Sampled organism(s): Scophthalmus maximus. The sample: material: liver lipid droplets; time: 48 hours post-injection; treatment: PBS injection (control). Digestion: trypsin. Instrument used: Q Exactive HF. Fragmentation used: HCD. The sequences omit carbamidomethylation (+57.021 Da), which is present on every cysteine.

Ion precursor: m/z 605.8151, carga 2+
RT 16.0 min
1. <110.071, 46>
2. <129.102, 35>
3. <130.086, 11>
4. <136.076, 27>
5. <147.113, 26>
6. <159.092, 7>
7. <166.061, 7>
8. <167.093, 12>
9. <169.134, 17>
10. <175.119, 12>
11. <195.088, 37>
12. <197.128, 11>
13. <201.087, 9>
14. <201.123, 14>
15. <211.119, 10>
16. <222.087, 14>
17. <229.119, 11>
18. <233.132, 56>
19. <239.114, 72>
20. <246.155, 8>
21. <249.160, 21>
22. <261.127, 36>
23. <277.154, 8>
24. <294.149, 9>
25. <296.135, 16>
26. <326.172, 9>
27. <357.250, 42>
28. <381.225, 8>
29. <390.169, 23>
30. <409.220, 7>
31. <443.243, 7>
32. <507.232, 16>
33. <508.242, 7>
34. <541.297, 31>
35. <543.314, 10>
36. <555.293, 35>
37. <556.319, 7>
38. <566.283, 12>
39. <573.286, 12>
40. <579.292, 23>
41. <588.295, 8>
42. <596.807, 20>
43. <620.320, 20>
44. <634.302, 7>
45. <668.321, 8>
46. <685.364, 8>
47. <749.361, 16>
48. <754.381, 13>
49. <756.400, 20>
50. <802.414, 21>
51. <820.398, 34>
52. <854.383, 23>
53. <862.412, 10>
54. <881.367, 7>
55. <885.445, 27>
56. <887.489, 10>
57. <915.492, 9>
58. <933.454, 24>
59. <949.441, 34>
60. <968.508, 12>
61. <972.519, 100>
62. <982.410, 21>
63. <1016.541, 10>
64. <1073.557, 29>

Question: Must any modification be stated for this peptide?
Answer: Nope.

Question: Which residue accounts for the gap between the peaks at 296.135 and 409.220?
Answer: Gap 113.085: leucine or isoleucine (L/I), residue mass 113.084.

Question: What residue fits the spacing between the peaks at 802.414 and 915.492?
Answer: A difference of 113.078 is observed; it matches leucine or isoleucine (L/I), residue mass 113.084.

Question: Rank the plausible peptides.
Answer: THGICVGEPLK
Confidence in the match: 0.99
Alternatives: n/a

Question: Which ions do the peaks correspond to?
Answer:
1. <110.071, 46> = Imm-H
2. <129.102, 35> = y(1)-H2O
3. <130.086, 11> = y(1)-NH3
4. <136.076, 27> = ?
5. <147.113, 26> = y(1)
6. <159.092, 7> = ?
7. <166.061, 7> = ?
8. <167.093, 12> = ?
9. <169.134, 17> = ?
10. <175.119, 12> = ?
11. <195.088, 37> = ?
12. <197.128, 11> = ?
13. <201.087, 9> = ?
14. <201.123, 14> = ?
15. <211.119, 10> = a(2)
16. <222.087, 14> = ?
17. <229.119, 11> = ?
18. <233.132, 56> = ?
19. <239.114, 72> = b(2)
20. <246.155, 8> = ?
21. <249.160, 21> = ?
22. <261.127, 36> = ?
23. <277.154, 8> = ?
24. <294.149, 9> = ?
25. <296.135, 16> = b(3)
26. <326.172, 9> = ?
27. <357.250, 42> = y(3)
28. <381.225, 8> = a(4)
29. <390.169, 23> = ?
30. <409.220, 7> = b(4)
31. <443.243, 7> = ?
32. <507.232, 16> = ?
33. <508.242, 7> = ?
34. <541.297, 31> = ?
35. <543.314, 10> = y(5)
36. <555.293, 35> = y(10)^2
37. <556.319, 7> = ?
38. <566.283, 12> = ?
39. <573.286, 12> = ?
40. <579.292, 23> = ?
41. <588.295, 8> = ?
42. <596.807, 20> = p-H2O^2
43. <620.320, 20> = ?
44. <634.302, 7> = ?
45. <668.321, 8> = b(6)
46. <685.364, 8> = ?
47. <749.361, 16> = ?
48. <754.381, 13> = ?
49. <756.400, 20> = ?
50. <802.414, 21> = y(7)
51. <820.398, 34> = ?
52. <854.383, 23> = b(8)
53. <862.412, 10> = ?
54. <881.367, 7> = ?
55. <885.445, 27> = ?
56. <887.489, 10> = ?
57. <915.492, 9> = y(8)
58. <933.454, 24> = ?
59. <949.441, 34> = ?
60. <968.508, 12> = ?
61. <972.519, 100> = y(9)
62. <982.410, 21> = ?
63. <1016.541, 10> = ?
64. <1073.557, 29> = ?